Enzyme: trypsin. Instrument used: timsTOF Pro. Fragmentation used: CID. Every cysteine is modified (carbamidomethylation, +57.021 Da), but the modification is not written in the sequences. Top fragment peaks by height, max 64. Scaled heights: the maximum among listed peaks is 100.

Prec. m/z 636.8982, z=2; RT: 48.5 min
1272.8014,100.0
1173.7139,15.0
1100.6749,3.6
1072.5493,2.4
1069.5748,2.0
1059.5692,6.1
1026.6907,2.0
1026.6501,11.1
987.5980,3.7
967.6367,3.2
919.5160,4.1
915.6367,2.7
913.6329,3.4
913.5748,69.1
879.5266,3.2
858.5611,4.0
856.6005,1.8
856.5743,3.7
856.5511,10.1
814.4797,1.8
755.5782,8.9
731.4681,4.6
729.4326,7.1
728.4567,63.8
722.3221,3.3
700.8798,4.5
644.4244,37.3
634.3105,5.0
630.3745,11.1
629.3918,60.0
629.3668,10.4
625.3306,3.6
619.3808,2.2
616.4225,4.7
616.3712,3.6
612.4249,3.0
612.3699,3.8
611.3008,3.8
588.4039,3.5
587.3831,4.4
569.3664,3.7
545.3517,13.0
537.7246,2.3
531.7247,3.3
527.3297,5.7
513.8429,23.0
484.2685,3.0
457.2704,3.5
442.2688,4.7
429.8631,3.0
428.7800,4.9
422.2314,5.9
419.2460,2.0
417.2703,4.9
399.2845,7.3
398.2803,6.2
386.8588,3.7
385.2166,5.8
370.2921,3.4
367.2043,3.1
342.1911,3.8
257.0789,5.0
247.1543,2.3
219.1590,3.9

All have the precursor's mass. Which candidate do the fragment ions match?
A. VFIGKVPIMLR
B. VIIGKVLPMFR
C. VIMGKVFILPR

Final answer: A, VFIGKVPIMLR.

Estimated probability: 99%
What each peak is: 342.1911 (internal PIM) | 398.2803 (internal IGKV) | 419.2460 (y3) | 428.7800 (y7 2+) | 513.8429 (y9 2+) | 527.3297 (b5-H2O) | 545.3517 (b5) | 612.3699 (y5-NH3) | 616.4225 (a6) | 629.3918 (y5) | 644.4244 (b6) | 728.4567 (y6) | 856.5511 (y7) | 913.5748 (y8) | 1026.6501 (y9) | 1173.7139 (y10) | 1272.8014 (precursor)